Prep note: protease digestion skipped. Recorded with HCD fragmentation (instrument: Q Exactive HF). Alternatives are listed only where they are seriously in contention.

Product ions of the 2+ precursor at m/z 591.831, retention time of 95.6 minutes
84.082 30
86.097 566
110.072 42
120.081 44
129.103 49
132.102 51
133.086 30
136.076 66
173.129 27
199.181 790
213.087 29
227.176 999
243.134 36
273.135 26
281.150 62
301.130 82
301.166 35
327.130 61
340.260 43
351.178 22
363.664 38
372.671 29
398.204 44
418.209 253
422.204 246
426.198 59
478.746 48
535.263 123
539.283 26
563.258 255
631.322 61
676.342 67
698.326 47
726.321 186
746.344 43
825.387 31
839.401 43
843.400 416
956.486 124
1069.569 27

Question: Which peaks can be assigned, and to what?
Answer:
281.15  y2
418.21  y3
631.32  y5
746.34  y6
843.40  y7
422.20  y7++
956.49  y8
478.75  y8++
1069.57  y9
227.18  b2
340.26  b3
825.39  y7-H2O
199.18  a2
213.09  internal PD
273.14  internal HY-CO
301.13  internal HY
327.13  internal PDN
351.18  internal NVH
426.20  internal PDNV
563.26  internal PDNVH
726.32  internal PDNVHY
86.10  imm(L/I)
110.07  imm(H)
136.08  imm(Y)

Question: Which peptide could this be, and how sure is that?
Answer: ILLPDNVHYV (99%)